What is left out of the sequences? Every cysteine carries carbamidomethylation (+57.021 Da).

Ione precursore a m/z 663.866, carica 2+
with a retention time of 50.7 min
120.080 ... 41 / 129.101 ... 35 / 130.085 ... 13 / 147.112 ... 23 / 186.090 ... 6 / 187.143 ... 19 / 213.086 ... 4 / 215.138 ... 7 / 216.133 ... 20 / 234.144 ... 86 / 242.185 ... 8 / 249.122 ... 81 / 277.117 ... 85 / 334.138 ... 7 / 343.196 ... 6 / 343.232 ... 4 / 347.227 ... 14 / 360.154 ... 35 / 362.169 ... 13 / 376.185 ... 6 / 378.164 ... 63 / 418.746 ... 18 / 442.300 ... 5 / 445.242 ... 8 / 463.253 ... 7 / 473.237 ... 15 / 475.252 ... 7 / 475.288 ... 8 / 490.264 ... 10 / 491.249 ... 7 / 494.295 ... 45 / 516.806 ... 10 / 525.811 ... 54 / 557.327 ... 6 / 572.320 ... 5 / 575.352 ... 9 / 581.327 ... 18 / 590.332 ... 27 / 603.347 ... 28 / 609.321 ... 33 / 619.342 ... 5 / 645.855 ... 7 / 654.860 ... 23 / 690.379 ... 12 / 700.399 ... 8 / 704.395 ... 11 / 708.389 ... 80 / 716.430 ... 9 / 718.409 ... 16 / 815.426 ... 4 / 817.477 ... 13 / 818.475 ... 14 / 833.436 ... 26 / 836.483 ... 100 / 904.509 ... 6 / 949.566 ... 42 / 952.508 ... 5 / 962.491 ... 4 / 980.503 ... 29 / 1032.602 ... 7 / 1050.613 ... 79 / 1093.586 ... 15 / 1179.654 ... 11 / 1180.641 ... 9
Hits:
* FETLKVDFLSK | high, 99%
Intensity explained: 91%
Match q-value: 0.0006
Precursor neutral mass: 1325.717 Da
Specificity: one end was not made by the enzyme
Annotated peaks: {"imm F": 120.080, "y1-H2O": 129.101, "y1-NH3": 130.085, "y1": 147.112, "int TL-CO": 187.143, "int TL": 215.138, "y2-H2O": 216.133, "y2": 234.144, "int LK": 242.185, "a2": 249.122, "b2": 277.117, "int KVD": 343.196, "int TLK": 343.232, "y3": 347.227, "b3-H2O": 360.154, "int VDF": 362.169, "int DFL": 376.185, "b3": 378.164, "y7^2+": 418.746, "int TLKV": 442.300, "a4": 463.253, "b4-H2O": 473.237, "int VDFL": 475.252, "y8^2+": 475.288, "int KVDF": 490.264, "b4": 491.249, "y4": 494.295, "y9-H2O^2+": 516.806, "y9^2+": 525.811, "y10-H2O^2+": 581.327, "y10^2+": 590.332, "y5": 609.321, "b5": 619.342, "precursor-H2O^2+": 654.860, "y6-H2O": 690.379, "b6-H2O": 700.399, "y6": 708.389, "b6": 718.409, "b7-H2O": 815.426, "y7-H2O": 818.475, "b7": 833.436, "y7": 836.483, "y8": 949.566, "a8": 952.508, "b8-H2O": 962.491, "b8": 980.503, "y9-H2O": 1032.602, "y9": 1050.613, "b9": 1093.586, "y10": 1179.654}

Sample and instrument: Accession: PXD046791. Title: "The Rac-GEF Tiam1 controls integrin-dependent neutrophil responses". Organism: Mus musculus. Experimental condition: material: neutrophils; treatment: fMLP; bait GST-Rac1-G15A; extract: GST-Rac1-G15A pull-down, high-pH reversed-phase fractions. The proteins underwent trypsin digestion. Run on Orbitrap Fusion Lumos, fragmented with HCD.